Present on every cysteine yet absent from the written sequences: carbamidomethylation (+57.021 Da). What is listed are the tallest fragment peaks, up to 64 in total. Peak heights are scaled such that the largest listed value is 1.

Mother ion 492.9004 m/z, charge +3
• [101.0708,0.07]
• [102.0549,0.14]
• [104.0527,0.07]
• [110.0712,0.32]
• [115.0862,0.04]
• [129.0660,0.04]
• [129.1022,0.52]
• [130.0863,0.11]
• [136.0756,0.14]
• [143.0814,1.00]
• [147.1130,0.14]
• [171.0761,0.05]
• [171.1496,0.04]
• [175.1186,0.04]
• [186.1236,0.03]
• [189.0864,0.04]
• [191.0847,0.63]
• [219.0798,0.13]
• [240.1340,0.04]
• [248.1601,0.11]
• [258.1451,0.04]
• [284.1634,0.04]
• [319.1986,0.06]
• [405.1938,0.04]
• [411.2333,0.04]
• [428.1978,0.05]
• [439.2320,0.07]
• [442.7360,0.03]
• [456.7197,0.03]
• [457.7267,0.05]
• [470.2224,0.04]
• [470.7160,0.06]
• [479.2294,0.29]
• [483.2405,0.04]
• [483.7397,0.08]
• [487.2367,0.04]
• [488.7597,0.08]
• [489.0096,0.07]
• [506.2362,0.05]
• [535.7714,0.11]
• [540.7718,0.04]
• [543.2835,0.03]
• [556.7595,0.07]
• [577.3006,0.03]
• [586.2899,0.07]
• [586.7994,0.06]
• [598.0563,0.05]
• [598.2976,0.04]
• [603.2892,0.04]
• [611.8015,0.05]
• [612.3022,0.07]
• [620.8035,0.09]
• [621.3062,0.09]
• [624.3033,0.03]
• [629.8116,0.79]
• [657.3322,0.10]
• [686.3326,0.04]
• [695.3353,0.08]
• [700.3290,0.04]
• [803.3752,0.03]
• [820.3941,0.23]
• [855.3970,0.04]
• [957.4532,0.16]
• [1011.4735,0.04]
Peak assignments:
147.11,y1 +K
248.16,y2 +T
319.20,y3 +A
543.28,y5 +SH
657.33,y6 +N
820.39,y7 +Y
957.45,y8 +H
479.23,y8 2+
535.77,y9 2+ +I
586.29,y10 2+ +T
629.81,y11 2+ +S
695.34,y12 2+ +M
219.08,b2 +SM
129.10,y1-H2O
130.09,y1-NH3
439.23,y4-NH3
803.38,y7-NH3
470.22,y8-H2O 2+
470.72,y8-NH3 2+
620.80,y11-H2O 2+
686.33,y12-H2O 2+
191.08,a2
171.08,int. ST-H2O
189.09,int. ST
104.05,imm. M
110.07,imm. H
136.08,imm. Y
621.31,y11-H2O 2+ iso1
ID: SMSTIHYNSHATK
Confidence: 99%
Modifications: none
Formula: C62H97N19O21S
Error: -2.3 ppm
Bond coverage: 11 of 12
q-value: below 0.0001
Residues the ladder does not order: S9-H10

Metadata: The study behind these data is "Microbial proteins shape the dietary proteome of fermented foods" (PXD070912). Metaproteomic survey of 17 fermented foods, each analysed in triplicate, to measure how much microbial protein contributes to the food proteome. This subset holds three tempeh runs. The sample: material: tempeh; extract: SDS lysate, S-Trap tryptic peptides. The protease here was trypsin. Mass spectrometer: Orbitrap Exploris 480. Fragmentation method: HCD.